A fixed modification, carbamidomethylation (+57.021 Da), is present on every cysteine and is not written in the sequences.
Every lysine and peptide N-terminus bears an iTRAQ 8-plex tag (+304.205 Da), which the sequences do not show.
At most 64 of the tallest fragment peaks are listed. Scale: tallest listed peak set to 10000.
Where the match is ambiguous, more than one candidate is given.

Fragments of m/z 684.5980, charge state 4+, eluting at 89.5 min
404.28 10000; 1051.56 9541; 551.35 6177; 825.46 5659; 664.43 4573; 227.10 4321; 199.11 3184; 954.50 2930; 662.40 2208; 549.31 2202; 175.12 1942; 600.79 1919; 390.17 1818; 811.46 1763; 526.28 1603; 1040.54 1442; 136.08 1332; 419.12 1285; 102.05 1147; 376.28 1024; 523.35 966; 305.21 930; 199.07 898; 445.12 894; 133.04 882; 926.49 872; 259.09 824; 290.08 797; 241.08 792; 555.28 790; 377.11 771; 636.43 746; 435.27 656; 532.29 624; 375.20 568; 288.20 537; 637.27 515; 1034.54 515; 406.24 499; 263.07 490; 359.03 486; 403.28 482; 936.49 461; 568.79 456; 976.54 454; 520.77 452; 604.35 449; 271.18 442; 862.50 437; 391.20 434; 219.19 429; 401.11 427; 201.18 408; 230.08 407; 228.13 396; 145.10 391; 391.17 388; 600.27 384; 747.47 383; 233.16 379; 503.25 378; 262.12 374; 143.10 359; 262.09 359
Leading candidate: VFIM(ox)DNCEELIPEYLNFIR - 99%
Mods: oxidation on M4; Monoisotopic mass: 2734.3653 Da; Mass error: -0.9 ppm; Backbone bonds with an ion: 14 of 18; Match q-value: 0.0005; Observed mass: 2734.363 Da; Order not shown by the fragments: C7-I11
Matched peaks:
404.28 10000 b1; 1051.56 9541 y8; 551.35 6177 b2; 825.46 5659 y6; 664.43 4573 b3; 227.10 4321 PE internal; 199.11 3184 PE-CO internal; 954.50 2930 y7; 662.40 2208 y5; 549.31 2202 y4; 175.12 1942 y1; 600.79 1919 ?; 390.17 1818 PEY internal; 811.46 1763 b4; 526.28 1603 y8++; 1040.54 1442 b6; 136.08 1332 immonium Y; 419.12 1285 CEE internal; 102.05 1147 immonium E; 376.28 1024 a1; 523.35 966 a2; 305.21 930 cleaved tag; 199.07 898 ?; 445.12 894 ?; 133.04 882 immonium C(cam); 926.49 872 b5; 259.09 824 EE internal; 290.08 797 CE internal; 241.08 792 EE-H2O internal; 555.28 790 ?; 377.11 771 M(ox)DN internal; 636.43 746 a3; 435.27 656 y3; 532.29 624 y4-NH3; 375.20 568 LNF internal; 288.20 537 y2; 637.27 515 ?; 1034.54 515 y8-NH3; 406.24 499 ?; 263.07 490 M(ox)D internal; 359.03 486 ?; 403.28 482 ?; 936.49 461 y7-H2O; 568.79 456 ?; 976.54 454 b6-CH4SO; 520.77 452 ?; 604.35 449 ?; 271.18 442 y2-NH3; 862.50 437 b5-CH4SO; 391.20 434 YLN internal; 219.19 429 ?; 401.11 427 CEE-H2O internal; 201.18 408 ?; 230.08 407 DN internal; 228.13 396 LN internal; 145.10 391 ?; 391.17 388 PEY internal iso1; 600.27 384 ?; 747.47 383 b4-CH4SO; 233.16 379 ?; 503.25 378 IPEY internal; 262.12 374 NF internal; 143.10 359 ?; 262.09 359 CE-CO internal

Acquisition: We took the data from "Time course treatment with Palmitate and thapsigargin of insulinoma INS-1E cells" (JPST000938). Sample source (organism): Rattus rattus. Experimental condition: material: INS-1E insulinoma cells; strain: INS-1E. Cleaved with trypsin. Acquisition: HCD on LTQ Orbitrap Velos.